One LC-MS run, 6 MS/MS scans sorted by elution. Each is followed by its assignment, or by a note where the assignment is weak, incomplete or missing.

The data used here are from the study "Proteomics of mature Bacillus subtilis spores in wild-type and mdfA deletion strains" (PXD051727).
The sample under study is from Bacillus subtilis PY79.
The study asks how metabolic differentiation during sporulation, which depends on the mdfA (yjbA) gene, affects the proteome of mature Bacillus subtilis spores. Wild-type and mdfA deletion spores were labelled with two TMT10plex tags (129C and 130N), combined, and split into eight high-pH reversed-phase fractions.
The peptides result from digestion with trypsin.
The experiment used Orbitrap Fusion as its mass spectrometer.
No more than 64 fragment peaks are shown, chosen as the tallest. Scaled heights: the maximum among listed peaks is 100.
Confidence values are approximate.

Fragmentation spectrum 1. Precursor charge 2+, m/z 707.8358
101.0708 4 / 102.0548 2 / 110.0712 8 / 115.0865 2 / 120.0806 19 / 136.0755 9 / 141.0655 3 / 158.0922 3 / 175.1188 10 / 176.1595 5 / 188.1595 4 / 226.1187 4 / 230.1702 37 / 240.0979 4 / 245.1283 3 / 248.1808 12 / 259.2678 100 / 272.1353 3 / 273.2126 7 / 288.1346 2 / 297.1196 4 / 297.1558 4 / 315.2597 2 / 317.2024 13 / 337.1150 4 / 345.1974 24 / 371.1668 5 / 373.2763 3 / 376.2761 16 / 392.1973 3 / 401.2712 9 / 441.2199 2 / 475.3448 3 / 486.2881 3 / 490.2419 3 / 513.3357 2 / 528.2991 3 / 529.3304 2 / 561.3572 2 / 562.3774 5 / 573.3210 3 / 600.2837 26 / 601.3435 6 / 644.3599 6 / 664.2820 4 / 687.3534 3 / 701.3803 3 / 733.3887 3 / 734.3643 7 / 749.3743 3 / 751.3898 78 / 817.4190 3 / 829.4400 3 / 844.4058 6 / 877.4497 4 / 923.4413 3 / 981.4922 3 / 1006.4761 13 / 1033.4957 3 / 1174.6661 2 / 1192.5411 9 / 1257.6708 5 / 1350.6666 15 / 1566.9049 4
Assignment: [TMT6plex]-N[Deamidated]M[Oxidation]GDPFFANR, 0.50; or anything else, 0.50
Peak labels:
101.0708 4 "unknown" / 102.0548 2 "unknown" / 110.0712 8 "unknown" / 115.0865 2 "unknown" / 120.0806 19 "imm(F)" / 136.0755 9 "unknown" / 141.0655 3 "unknown" / 158.0922 3 "y1-17" / 175.1188 10 "y1" / 176.1595 5 "unknown" / 188.1595 4 "unknown" / 226.1187 4 "unknown" / 230.1702 37 "intact tag" / 240.0979 4 "unknown" / 245.1283 3 "unknown" / 248.1808 12 "unknown" / 259.2678 100 "unknown" / 272.1353 3 "y2-17" / 273.2126 7 "unknown" / 288.1346 2 "unknown" / 297.1196 4 "unknown" / 297.1558 4 "unknown" / 315.2597 2 "unknown" / 317.2024 13 "a1" / 337.1150 4 "unknown" / 345.1974 24 "b1" / 371.1668 5 "unknown" / 373.2763 3 "unknown" / 376.2761 16 "unknown" / 392.1973 3 "internal-PFF" / 401.2712 9 "unknown" / 441.2199 2 "unknown" / 475.3448 3 "unknown" / 486.2881 3 "unknown" / 490.2419 3 "y4-17" / 513.3357 2 "unknown" / 528.2991 3 "unknown" / 529.3304 2 "unknown" / 561.3572 2 "unknown" / 562.3774 5 "unknown" / 573.3210 3 "unknown" / 600.2837 26 "b4-64" / 601.3435 6 "unknown" / 644.3599 6 "unknown" / 664.2820 4 "b4" / 687.3534 3 "unknown" / 701.3803 3 "unknown" / 733.3887 3 "unknown" / 734.3643 7 "y6-17" / 749.3743 3 "unknown" / 751.3898 78 "y6" / 817.4190 3 "unknown" / 829.4400 3 "unknown" / 844.4058 6 "b6-64" / 877.4497 4 "unknown" / 923.4413 3 "y8" / 981.4922 3 "unknown" / 1006.4761 13 "y9-64" / 1033.4957 3 "unknown" / 1174.6661 2 "unknown" / 1192.5411 9 "unknown" / 1257.6708 5 "unknown" / 1350.6666 15 "unknown" / 1566.9049 4 "unknown"

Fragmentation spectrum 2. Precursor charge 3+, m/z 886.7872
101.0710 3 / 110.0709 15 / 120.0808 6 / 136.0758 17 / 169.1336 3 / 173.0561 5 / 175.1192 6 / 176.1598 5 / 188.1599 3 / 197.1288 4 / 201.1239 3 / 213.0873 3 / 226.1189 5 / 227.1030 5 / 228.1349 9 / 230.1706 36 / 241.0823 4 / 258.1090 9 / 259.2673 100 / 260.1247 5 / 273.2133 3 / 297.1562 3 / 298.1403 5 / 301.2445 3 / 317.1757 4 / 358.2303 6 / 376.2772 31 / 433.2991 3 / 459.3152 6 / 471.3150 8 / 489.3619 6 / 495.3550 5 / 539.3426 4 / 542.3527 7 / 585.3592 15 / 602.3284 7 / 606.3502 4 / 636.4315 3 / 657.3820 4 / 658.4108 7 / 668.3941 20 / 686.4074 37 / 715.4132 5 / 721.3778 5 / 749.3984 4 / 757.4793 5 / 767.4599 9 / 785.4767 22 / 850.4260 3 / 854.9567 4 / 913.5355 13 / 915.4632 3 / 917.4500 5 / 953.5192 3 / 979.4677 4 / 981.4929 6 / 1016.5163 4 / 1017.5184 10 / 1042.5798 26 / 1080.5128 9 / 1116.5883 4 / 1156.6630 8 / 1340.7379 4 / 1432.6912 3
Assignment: [TMT6plex]-DTAVEN[Deamidated]GYLYAGEAGSGHFLK[TMT6plex], 0.55; or anything else, 0.45
Peak labels:
101.0710 3 "unknown" / 110.0709 15 "imm(H)" / 120.0808 6 "imm(F)" / 136.0758 17 "imm(Y)" / 169.1336 3 "unknown" / 173.0561 5 "unknown" / 175.1192 6 "unknown" / 176.1598 5 "unknown" / 188.1599 3 "unknown" / 197.1288 4 "unknown" / 201.1239 3 "unknown" / 213.0873 3 "unknown" / 226.1189 5 "unknown" / 227.1030 5 "unknown" / 228.1349 9 "unknown" / 230.1706 36 "intact tag" / 241.0823 4 "unknown" / 258.1090 9 "unknown" / 259.2673 100 "unknown" / 260.1247 5 "unknown" / 273.2133 3 "unknown" / 297.1562 3 "unknown" / 298.1403 5 "unknown" / 301.2445 3 "unknown" / 317.1757 4 "unknown" / 358.2303 6 "unknown" / 376.2772 31 "y1" / 433.2991 3 "unknown" / 459.3152 6 "unknown" / 471.3150 8 "unknown" / 489.3619 6 "y2" / 495.3550 5 "unknown" / 539.3426 4 "unknown" / 542.3527 7 "unknown" / 585.3592 15 "unknown" / 602.3284 7 "unknown" / 606.3502 4 "unknown" / 636.4315 3 "y3" / 657.3820 4 "unknown" / 658.4108 7 "unknown" / 668.3941 20 "unknown" / 686.4074 37 "unknown" / 715.4132 5 "unknown" / 721.3778 5 "unknown" / 749.3984 4 "unknown" / 757.4793 5 "unknown" / 767.4599 9 "unknown" / 785.4767 22 "unknown" / 850.4260 3 "unknown" / 854.9567 4 "unknown" / 913.5355 13 "unknown" / 915.4632 3 "unknown" / 917.4500 5 "b7" / 953.5192 3 "unknown" / 979.4677 4 "unknown" / 981.4929 6 "unknown" / 1016.5163 4 "unknown" / 1017.5184 10 "unknown" / 1042.5798 26 "unknown" / 1080.5128 9 "b8" / 1116.5883 4 "unknown" / 1156.6630 8 "unknown" / 1340.7379 4 "unknown" / 1432.6912 3 "unknown"

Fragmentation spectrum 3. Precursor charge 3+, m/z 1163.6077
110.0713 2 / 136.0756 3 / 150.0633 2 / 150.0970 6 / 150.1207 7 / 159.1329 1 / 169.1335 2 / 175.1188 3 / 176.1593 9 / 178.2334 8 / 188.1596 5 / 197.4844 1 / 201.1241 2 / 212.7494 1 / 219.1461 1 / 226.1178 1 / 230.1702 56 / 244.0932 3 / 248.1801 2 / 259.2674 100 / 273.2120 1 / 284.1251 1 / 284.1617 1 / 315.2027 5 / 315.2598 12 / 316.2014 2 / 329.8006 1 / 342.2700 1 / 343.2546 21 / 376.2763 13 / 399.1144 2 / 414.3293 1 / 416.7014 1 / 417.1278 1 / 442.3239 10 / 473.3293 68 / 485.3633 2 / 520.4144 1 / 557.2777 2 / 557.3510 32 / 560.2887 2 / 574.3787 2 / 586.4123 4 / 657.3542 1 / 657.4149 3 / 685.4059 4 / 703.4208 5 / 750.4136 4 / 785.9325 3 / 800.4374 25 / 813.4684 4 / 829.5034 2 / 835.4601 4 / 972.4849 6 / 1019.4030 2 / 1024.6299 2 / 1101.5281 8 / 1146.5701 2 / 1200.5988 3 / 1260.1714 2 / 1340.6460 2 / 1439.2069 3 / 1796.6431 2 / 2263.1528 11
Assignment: [TMT6plex]-IVDQN[Deamidated]GDEVASLYTENREPVSINEIPK[TMT6plex], 0.90
Taxon: Bacillus subtilis
Residues the ladder does not order: G6-D7, A10-I22, N23-E24
Peak labels:
110.0713 2 "unknown" / 136.0756 3 "imm(Y)" / 150.0633 2 "unknown" / 150.0970 6 "unknown" / 150.1207 7 "unknown" / 159.1329 1 "unknown" / 169.1335 2 "unknown" / 175.1188 3 "unknown" / 176.1593 9 "unknown" / 178.2334 8 "unknown" / 188.1596 5 "unknown" / 197.4844 1 "unknown" / 201.1241 2 "internal-SL" / 212.7494 1 "unknown" / 219.1461 1 "unknown" / 226.1178 1 "unknown" / 230.1702 56 "intact tag" / 244.0932 3 "internal-DQ" / 248.1801 2 "unknown" / 259.2674 100 "unknown" / 273.2120 1 "unknown" / 284.1251 1 "unknown" / 284.1617 1 "internal-PVS" / 315.2027 5 "unknown" / 315.2598 12 "a1" / 316.2014 2 "unknown" / 329.8006 1 "unknown" / 342.2700 1 "unknown" / 343.2546 21 "b1" / 376.2763 13 "y1" / 399.1144 2 "unknown" / 414.3293 1 "a2" / 416.7014 1 "unknown" / 417.1278 1 "internal-N[Deamidated]GDE" / 442.3239 10 "b2" / 473.3293 68 "y2" / 485.3633 2 "unknown" / 520.4144 1 "unknown" / 557.2777 2 "unknown" / 557.3510 32 "b3" / 560.2887 2 "unknown" / 574.3787 2 "unknown" / 586.4123 4 "y3" / 657.3542 1 "unknown" / 657.4149 3 "a4" / 685.4059 4 "b4" / 703.4208 5 "unknown" / 750.4136 4 "unknown" / 785.9325 3 "unknown" / 800.4374 25 "b5" / 813.4684 4 "unknown" / 829.5034 2 "y5" / 835.4601 4 "unknown" / 972.4849 6 "b7" / 1019.4030 2 "unknown" / 1024.6299 2 "unknown" / 1101.5281 8 "b8" / 1146.5701 2 "unknown" / 1200.5988 3 "b9" / 1260.1714 2 "unknown" / 1340.6460 2 "b11-18" / 1439.2069 3 "unknown" / 1796.6431 2 "unknown" / 2263.1528 11 "unknown"

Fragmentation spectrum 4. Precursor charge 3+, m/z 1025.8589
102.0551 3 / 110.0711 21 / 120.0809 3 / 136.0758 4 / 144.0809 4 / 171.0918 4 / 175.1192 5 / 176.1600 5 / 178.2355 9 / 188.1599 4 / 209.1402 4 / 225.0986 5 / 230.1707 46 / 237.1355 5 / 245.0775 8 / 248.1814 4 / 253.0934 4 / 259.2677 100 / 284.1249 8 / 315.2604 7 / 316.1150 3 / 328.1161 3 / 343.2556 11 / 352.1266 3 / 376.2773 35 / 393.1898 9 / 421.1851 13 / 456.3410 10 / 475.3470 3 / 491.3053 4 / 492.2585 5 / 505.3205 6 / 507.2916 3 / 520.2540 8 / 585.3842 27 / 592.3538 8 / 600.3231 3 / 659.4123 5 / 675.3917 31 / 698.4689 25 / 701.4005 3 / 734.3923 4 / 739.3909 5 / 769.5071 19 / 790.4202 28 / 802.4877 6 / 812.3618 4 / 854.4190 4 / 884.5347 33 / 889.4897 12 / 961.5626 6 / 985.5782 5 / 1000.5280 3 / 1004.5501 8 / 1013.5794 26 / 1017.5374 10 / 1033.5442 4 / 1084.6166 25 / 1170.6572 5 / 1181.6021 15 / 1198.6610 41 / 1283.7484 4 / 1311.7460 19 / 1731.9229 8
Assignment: [TMT6plex]-ILELADEANIPADHVYEVN[Deamidated]M[Oxidation]SEK[TMT6plex], 0.95
Taxon: Bacillus subtilis
Residues the ladder does not order: P11-H14, V15-V18
Peak labels:
102.0551 3 "imm(E)" / 110.0711 21 "imm(H)" / 120.0809 3 "unknown" / 136.0758 4 "imm(Y)" / 144.0809 4 "unknown" / 171.0918 4 "unknown" / 175.1192 5 "unknown" / 176.1600 5 "unknown" / 178.2355 9 "unknown" / 188.1599 4 "unknown" / 209.1402 4 "internal-HV-28" / 225.0986 5 "internal-DH-28" / 230.1707 46 "intact tag" / 237.1355 5 "internal-HV" / 245.0775 8 "internal-DE" / 248.1814 4 "unknown" / 253.0934 4 "internal-DH" / 259.2677 100 "unknown" / 284.1249 8 "internal-PAD" / 315.2604 7 "a1" / 316.1150 3 "internal-ADE" / 328.1161 3 "unknown" / 343.2556 11 "b1" / 352.1266 3 "unknown" / 376.2773 35 "y1" / 393.1898 9 "unknown" / 421.1851 13 "internal-PADH" / 456.3410 10 "b2" / 475.3470 3 "unknown" / 491.3053 4 "unknown" / 492.2585 5 "unknown" / 505.3205 6 "y2" / 507.2916 3 "unknown" / 520.2540 8 "internal-PADHV" / 585.3842 27 "b3" / 592.3538 8 "y3" / 600.3231 3 "unknown" / 659.4123 5 "unknown" / 675.3917 31 "y4-64" / 698.4689 25 "b4" / 701.4005 3 "unknown" / 734.3923 4 "unknown" / 739.3909 5 "y4" / 769.5071 19 "b5" / 790.4202 28 "y5-64" / 802.4877 6 "unknown" / 812.3618 4 "unknown" / 854.4190 4 "y5" / 884.5347 33 "b6" / 889.4897 12 "y6-64" / 961.5626 6 "unknown" / 985.5782 5 "a7" / 1000.5280 3 "unknown" / 1004.5501 8 "unknown" / 1013.5794 26 "b7" / 1017.5374 10 "unknown" / 1033.5442 4 "unknown" / 1084.6166 25 "b8" / 1170.6572 5 "a9" / 1181.6021 15 "y8-64" / 1198.6610 41 "b9" / 1283.7484 4 "a10" / 1311.7460 19 "b10" / 1731.9229 8 "b14"

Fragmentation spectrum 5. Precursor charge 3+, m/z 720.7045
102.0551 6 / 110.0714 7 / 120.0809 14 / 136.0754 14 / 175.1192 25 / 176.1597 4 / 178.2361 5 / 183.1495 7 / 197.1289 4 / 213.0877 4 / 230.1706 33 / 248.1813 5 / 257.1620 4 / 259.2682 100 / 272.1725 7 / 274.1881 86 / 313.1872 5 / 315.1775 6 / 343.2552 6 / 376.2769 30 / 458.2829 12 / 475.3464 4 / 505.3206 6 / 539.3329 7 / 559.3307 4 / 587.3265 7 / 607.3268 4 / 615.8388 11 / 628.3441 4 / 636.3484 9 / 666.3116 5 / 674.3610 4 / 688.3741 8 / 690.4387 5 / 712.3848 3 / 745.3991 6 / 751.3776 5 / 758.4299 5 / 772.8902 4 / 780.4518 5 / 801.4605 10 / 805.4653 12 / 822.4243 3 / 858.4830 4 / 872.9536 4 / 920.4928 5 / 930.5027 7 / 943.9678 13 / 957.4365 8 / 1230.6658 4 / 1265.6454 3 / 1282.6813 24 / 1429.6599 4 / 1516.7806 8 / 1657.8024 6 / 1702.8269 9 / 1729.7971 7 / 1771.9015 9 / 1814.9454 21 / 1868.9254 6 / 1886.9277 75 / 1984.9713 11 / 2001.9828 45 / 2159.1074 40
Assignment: [TMT6plex]-IDETIETAISGYVQDVR and a sodium ion in place of a proton (+21.982 Da), position not fixed by the fragments, 0.90
Taxon: Bacillus subtilis
Peak labels:
102.0551 6 "imm(E)" / 110.0714 7 "unknown" / 120.0809 14 "unknown" / 136.0754 14 "imm(Y)" / 175.1192 25 "y1" / 176.1597 4 "unknown" / 178.2361 5 "unknown" / 183.1495 7 "unknown" / 197.1289 4 "unknown" / 213.0877 4 "unknown" / 230.1706 33 "intact tag" / 248.1813 5 "unknown" / 257.1620 4 "y2-17" / 259.2682 100 "unknown" / 272.1725 7 "unknown" / 274.1881 86 "y2" / 313.1872 5 "unknown" / 315.1775 6 "unknown" / 343.2552 6 "b1" / 376.2769 30 "unknown" / 458.2829 12 "b2" / 475.3464 4 "unknown" / 505.3206 6 "unknown" / 539.3329 7 "unknown" / 559.3307 4 "a3" / 587.3265 7 "b3" / 607.3268 4 "unknown" / 615.8388 11 "unknown" / 628.3441 4 "unknown" / 636.3484 9 "unknown" / 666.3116 5 "unknown" / 674.3610 4 "unknown" / 688.3741 8 "b4" / 690.4387 5 "unknown" / 712.3848 3 "unknown" / 745.3991 6 "unknown" / 751.3776 5 "unknown" / 758.4299 5 "unknown" / 772.8902 4 "unknown" / 780.4518 5 "unknown" / 801.4605 10 "b5" / 805.4653 12 "unknown" / 822.4243 3 "unknown" / 858.4830 4 "unknown" / 872.9536 4 "unknown" / 920.4928 5 "unknown" / 930.5027 7 "unknown" / 943.9678 13 "unknown" / 957.4365 8 "unknown" / 1230.6658 4 "unknown" / 1265.6454 3 "unknown" / 1282.6813 24 "unknown" / 1429.6599 4 "unknown" / 1516.7806 8 "unknown" / 1657.8024 6 "unknown" / 1702.8269 9 "y15" / 1729.7971 7 "unknown" / 1771.9015 9 "b14" / 1814.9454 21 "unknown" / 1868.9254 6 "b15-18" / 1886.9277 75 "b15" / 1984.9713 11 "unknown" / 2001.9828 45 "unknown" / 2159.1074 40 "unknown"

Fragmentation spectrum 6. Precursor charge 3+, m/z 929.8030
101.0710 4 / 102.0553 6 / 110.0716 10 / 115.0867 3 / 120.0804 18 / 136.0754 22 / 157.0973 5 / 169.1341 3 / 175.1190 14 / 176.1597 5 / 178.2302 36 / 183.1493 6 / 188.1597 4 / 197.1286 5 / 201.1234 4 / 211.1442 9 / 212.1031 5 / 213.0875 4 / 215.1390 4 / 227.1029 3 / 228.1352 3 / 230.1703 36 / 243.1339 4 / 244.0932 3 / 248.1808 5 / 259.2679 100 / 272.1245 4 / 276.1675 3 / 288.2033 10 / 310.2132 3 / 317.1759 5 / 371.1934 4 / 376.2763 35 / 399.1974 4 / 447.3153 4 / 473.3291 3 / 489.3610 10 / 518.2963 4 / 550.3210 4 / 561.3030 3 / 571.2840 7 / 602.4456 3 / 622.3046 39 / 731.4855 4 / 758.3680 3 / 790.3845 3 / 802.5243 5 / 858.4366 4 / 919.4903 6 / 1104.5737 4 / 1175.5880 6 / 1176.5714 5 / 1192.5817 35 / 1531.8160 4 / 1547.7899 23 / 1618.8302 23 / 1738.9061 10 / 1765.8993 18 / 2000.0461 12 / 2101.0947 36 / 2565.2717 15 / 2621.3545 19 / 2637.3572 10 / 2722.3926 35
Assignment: [TMT6plex]-YNDIREGDILEAFVM[Oxidation]QEIERT at M+1, 0.85; or anything else, 0.15
Taxon: Bacillus subtilis
Residues the ladder does not order: Y1-D3, I4-D8, I9-E11, V14-E17, I18-E19, R20-T21
Peak labels:
101.0710 4 "imm(Q)" / 102.0553 6 "y1-18" / 110.0716 10 "unknown" / 115.0867 3 "unknown" / 120.0804 18 "imm(F)" / 136.0754 22 "imm(Y)" / 157.0973 5 "unknown" / 169.1341 3 "unknown" / 175.1190 14 "unknown" / 176.1597 5 "unknown" / 178.2302 36 "unknown" / 183.1493 6 "unknown" / 188.1597 4 "unknown" / 197.1286 5 "unknown" / 201.1234 4 "unknown" / 211.1442 9 "unknown" / 212.1031 5 "unknown" / 213.0875 4 "unknown" / 215.1390 4 "unknown" / 227.1029 3 "unknown" / 228.1352 3 "unknown" / 230.1703 36 "intact tag" / 243.1339 4 "unknown" / 244.0932 3 "unknown" / 248.1808 5 "unknown" / 259.2679 100 "unknown" / 272.1245 4 "unknown" / 276.1675 3 "y2" / 288.2033 10 "unknown" / 310.2132 3 "unknown" / 317.1759 5 "unknown" / 371.1934 4 "internal-QEI" / 376.2763 35 "unknown" / 399.1974 4 "unknown" / 447.3153 4 "unknown" / 473.3291 3 "unknown" / 489.3610 10 "unknown" / 518.2963 4 "y4" / 550.3210 4 "unknown" / 561.3030 3 "unknown" / 571.2840 7 "unknown" / 602.4456 3 "unknown" / 622.3046 39 "b3" / 731.4855 4 "unknown" / 758.3680 3 "y6-17" / 790.3845 3 "unknown" / 802.5243 5 "unknown" / 858.4366 4 "y7-64" / 919.4903 6 "unknown" / 1104.5737 4 "y9-64" / 1175.5880 6 "unknown" / 1176.5714 5 "unknown" / 1192.5817 35 "b8" / 1531.8160 4 "unknown" / 1547.7899 23 "b11" / 1618.8302 23 "b12" / 1738.9061 10 "unknown" / 1765.8993 18 "b13" / 2000.0461 12 "unknown" / 2101.0947 36 "y18-64" / 2565.2717 15 "unknown" / 2621.3545 19 "unknown" / 2637.3572 10 "unknown" / 2722.3926 35 "unknown"